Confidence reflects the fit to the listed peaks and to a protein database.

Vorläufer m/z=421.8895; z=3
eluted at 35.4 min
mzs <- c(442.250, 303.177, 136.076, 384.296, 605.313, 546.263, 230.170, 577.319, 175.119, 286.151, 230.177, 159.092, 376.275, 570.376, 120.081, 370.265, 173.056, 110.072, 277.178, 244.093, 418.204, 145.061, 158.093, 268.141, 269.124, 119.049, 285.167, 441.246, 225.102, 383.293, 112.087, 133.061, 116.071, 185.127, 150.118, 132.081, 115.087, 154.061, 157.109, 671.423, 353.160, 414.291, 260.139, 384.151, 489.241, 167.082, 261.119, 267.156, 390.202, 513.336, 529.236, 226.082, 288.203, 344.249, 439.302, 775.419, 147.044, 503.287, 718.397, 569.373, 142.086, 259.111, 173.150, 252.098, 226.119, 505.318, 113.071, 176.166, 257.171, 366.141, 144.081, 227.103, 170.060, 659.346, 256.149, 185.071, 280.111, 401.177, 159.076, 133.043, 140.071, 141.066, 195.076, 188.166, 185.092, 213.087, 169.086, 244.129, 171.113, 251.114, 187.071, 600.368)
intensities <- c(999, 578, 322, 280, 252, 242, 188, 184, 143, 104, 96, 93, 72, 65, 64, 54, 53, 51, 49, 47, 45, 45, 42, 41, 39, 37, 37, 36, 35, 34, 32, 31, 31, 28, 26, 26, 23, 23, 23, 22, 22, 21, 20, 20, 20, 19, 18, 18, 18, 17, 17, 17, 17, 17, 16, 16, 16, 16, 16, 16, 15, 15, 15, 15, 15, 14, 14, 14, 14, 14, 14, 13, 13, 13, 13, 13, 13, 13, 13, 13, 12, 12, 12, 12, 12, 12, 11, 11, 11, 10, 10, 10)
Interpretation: [+229.1629]-PDYLGADQR
Confidence: 0.99
Modifications: a TMT 6/10/11-plex tag on the N-terminus | Molecular formula: C52[13C]4H87N14[15N]O18 | Monoisotopic mass: 1262.6458 Da | Explained intensity: 63% | Protein: 26S proteasome regulatory subunit 7 (PSMC2, P35998) | Species: Homo sapiens | Order not fixed by the main ion series: P1-D2
What each peak is:
- b2, 442.250
- y2, 303.177
- imm Y, 136.076
- b3, 605.313
- y5, 546.263
- intact tag, 230.170
- a3, 577.319
- y1, 175.119
- y2-NH3, 286.151
- int DQ, 244.093
- y3, 418.204
- y1-NH3, 158.093
- y2-H2O, 285.167
- imm R-NH3, 112.087
- y1-H2O, 157.109
- y4, 489.241
- y5-NH3, 529.236
- b5, 775.419
- b4, 718.397
- y6, 659.346
- y3-NH3, 401.177
- int AD-CO, 159.076
- int LG, 171.113
- int AD, 187.071

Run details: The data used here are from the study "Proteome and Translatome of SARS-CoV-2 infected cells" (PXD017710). Taxonomy: Homo sapiens. Recorded for this sample: run type: fraction series; material: cells; fraction: 2. Peptides were produced with trypsin as the protease. The peptide ions were fragmented by HCD; the mass spectrometer was Q Exactive HF.